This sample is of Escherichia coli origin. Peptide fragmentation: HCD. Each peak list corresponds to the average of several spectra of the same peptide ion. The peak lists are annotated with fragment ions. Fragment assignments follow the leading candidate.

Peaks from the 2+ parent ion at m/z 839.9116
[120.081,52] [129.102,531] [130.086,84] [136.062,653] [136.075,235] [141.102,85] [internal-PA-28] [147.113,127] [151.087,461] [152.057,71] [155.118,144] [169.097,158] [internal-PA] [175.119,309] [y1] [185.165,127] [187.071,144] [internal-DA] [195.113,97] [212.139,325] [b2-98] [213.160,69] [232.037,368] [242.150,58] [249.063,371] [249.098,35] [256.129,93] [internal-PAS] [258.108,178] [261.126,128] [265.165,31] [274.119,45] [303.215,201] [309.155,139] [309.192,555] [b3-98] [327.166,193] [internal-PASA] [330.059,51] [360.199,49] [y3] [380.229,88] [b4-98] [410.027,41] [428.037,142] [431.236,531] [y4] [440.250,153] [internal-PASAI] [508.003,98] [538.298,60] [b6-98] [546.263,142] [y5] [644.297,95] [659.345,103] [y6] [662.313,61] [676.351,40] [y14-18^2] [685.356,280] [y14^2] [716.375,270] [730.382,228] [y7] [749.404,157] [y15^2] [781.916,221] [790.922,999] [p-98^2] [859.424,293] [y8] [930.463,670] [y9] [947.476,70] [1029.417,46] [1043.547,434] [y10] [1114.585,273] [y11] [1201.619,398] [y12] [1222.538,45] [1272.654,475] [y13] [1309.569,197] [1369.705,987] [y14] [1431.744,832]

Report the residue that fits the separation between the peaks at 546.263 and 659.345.
They sit 113.082 apart, and that matches leucine or isoleucine (L/I) (residue mass 113.084).

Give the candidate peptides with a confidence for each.
  T[+79.9663]KPASAIAEAIDAGQR, very strong, 99%

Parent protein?
Pyridoxal phosphate homeostasis protein (yggS, P67080), residues 37 to 52.

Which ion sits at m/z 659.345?
The ion y6 accounts for m/z 659.345: the last 6 residues (IDAGQR), charge 1+.

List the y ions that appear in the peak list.
y1, y3, y4, y5, y6, y7, y8, y9, y10, y11, y12, y13, y14 and y15.

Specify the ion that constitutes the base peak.
m/z 790.922 is assigned as p-98^2, that is, the whole peptide after loss of phosphoric acid.